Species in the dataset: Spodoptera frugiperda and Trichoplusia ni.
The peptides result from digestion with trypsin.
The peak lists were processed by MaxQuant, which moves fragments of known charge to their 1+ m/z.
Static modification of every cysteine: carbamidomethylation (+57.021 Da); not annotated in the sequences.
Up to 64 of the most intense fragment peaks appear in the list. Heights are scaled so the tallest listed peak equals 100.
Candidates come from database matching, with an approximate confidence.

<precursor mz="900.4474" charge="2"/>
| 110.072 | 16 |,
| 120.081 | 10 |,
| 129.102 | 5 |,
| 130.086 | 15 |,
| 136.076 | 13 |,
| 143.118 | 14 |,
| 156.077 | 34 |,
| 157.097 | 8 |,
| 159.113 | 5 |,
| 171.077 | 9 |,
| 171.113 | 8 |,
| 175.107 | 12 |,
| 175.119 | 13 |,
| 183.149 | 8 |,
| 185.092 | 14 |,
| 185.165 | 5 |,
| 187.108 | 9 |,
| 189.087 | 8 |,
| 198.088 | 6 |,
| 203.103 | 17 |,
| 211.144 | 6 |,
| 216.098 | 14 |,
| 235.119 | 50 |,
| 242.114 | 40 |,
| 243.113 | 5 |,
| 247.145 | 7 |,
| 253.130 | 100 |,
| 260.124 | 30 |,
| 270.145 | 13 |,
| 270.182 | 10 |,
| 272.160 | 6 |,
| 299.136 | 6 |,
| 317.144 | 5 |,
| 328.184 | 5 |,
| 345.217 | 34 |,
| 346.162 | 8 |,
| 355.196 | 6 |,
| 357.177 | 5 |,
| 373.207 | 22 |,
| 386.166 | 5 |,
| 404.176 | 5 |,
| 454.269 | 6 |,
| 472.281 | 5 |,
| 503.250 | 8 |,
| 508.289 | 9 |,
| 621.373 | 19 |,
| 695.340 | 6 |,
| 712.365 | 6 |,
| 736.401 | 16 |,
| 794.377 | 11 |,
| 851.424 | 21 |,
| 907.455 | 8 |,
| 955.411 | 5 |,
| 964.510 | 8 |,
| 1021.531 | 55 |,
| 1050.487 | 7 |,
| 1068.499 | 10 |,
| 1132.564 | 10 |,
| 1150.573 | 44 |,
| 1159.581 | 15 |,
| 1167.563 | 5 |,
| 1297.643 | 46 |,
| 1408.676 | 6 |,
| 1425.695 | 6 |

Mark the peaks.
y1 +R = 175.119, y4 +YGL = 508.289, y5 +L = 621.373, y6 +D = 736.401, y7 +D = 851.424, y8 +L = 964.510, y9 +G = 1021.531, y10 +E = 1150.573, y11 +F = 1297.643, y12 +Q = 1425.695, b2 +VS = 187.108, b5 +TSQ = 503.250, y10-18 = 1132.564, y12-17 = 1408.676, b3-18 = 270.145, b4-18 = 357.177, a2 = 159.113, int TSQ-18 = 299.136, int TSQ = 317.144, int STSQ = 404.176, F immonium = 120.081, Y immonium = 136.076

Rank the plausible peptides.
VSTSQFEGLDDLYGLR - 99%

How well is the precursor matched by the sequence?
m/z calculated: 900.4441. Resulting error: +3.6 ppm.

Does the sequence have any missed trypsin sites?
No, none.

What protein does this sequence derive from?
SFRICE_022769 (LOC118276182, A0A2H1VLQ9, Spodoptera frugiperda), residues 483 to 498.

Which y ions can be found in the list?
y1, y4, y5, y6, y7, y8, y9, y10, y11 and y12.